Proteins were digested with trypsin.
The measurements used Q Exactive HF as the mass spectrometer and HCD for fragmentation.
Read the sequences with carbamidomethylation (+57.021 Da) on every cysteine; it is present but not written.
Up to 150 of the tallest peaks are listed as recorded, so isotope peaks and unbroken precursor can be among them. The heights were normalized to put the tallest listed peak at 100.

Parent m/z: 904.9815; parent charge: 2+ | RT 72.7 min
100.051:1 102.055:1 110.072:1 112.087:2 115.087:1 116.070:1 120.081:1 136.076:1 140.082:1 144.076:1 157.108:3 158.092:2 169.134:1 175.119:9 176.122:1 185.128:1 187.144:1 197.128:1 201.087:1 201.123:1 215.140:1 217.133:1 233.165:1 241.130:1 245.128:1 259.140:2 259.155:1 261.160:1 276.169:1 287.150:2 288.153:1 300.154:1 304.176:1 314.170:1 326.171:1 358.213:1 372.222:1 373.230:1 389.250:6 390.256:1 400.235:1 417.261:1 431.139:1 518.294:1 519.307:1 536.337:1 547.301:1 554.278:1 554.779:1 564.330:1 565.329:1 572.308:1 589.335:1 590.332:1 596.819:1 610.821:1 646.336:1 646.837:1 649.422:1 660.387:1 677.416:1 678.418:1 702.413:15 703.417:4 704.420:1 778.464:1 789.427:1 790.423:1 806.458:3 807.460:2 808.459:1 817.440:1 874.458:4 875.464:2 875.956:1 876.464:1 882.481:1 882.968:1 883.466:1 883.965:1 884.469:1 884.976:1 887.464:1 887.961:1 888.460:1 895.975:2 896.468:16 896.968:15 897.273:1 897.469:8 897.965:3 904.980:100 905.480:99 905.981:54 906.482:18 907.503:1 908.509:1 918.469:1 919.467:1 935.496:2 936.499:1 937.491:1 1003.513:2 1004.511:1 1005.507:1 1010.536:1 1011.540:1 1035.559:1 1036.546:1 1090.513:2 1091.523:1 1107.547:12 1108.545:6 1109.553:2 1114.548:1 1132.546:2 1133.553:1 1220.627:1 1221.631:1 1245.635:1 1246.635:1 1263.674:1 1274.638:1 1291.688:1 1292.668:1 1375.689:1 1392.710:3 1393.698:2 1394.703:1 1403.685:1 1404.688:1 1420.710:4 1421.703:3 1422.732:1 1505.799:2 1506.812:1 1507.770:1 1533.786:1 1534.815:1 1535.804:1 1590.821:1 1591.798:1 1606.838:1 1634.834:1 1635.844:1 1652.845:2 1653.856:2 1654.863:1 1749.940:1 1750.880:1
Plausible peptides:
1. RFIFLEEGDIAEITR (99%)
Chemical formula: C82H129N21O25
Backbone bonds with an ion: 14 of 14
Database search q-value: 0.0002
Observed mass: 1807.948 Da
Order not shown by the fragments: none
Assigned peaks:
175.119 → y1
276.169 → y2
389.250 → y3
518.294 → y4
589.335 → y5
702.413 → y6
817.440 → y7
874.458 → y8
1003.513 → y9
1132.546 → y10
1245.635 → y11
1392.710 → y12
1505.799 → y13
1652.845 → y14
304.176 → b2
417.261 → b3
564.330 → b4
677.416 → b5
806.458 → b6
935.496 → b7
1107.547 → b9
554.278 → b9^2
1220.627 → b10
610.821 → b10^2
1291.688 → b11
646.336 → b11^2
1420.710 → b12
1533.786 → b13
1634.834 → b14
157.108 → y1-H2O
158.092 → y1-NH3
259.140 → y2-NH3
372.222 → y3-NH3
572.308 → y5-NH3
1114.548 → y10-H2O
1375.689 → y12-NH3
1635.844 → y14-NH3
287.150 → b2-NH3
400.235 → b3-NH3
547.301 → b4-NH3
660.387 → b5-NH3
789.427 → b6-NH3
918.469 → b7-NH3
1090.513 → b9-NH3
1274.638 → b11-NH3
1403.685 → b12-NH3
536.337 → a4
649.422 → a5
778.464 → a6
907.503 → a7
1263.674 → a11
1606.838 → a14
895.975 → precursor-H2O^2
896.468 → precursor-NH3^2
904.980 → precursor^2
185.128 → IA internal
187.144 → IT-CO internal
197.128 → IT-H2O internal
201.087 → AE internal
215.140 → IT internal
233.165 → FI-CO internal
261.160 → FI internal
300.154 → DIA internal
314.170 → IAE internal
431.139 → EEGD internal
102.055 → imm. E
112.087 → imm. R-NH3
120.081 → imm. F
176.122 → y1 isotope
288.153 → b2-NH3 isotope
390.256 → y3 isotope
554.779 → b9^2 isotope
565.329 → b4 isotope
646.837 → b11^2 isotope
678.418 → b5 isotope
703.417 → y6 isotope
704.420 → y6 2nd isotope
790.423 → b6-NH3 isotope
807.460 → b6 isotope
808.459 → b6 2nd isotope
875.464 → y8 isotope
876.464 → y8 2nd isotope
896.968 → precursor-NH3^2 isotope
897.469 → precursor-NH3^2 2nd isotope
897.965 → precursor-NH3^2 3rd isotope
905.480 → precursor^2 isotope
905.981 → precursor^2 2nd isotope
906.482 → precursor^2 3rd isotope
908.509 → a7 isotope
919.467 → b7-NH3 isotope
936.499 → b7 isotope
1004.511 → y9 isotope
1005.507 → y9 2nd isotope
1091.523 → b9-NH3 isotope
1108.545 → b9 isotope
1109.553 → b9 2nd isotope
1133.553 → y10 isotope
1221.631 → b10 isotope
1246.635 → y11 isotope
1404.688 → b12-NH3 isotope
1421.703 → b12 isotope
1506.812 → y13 isotope
1653.856 → y14 isotope
1654.863 → y14 2nd isotope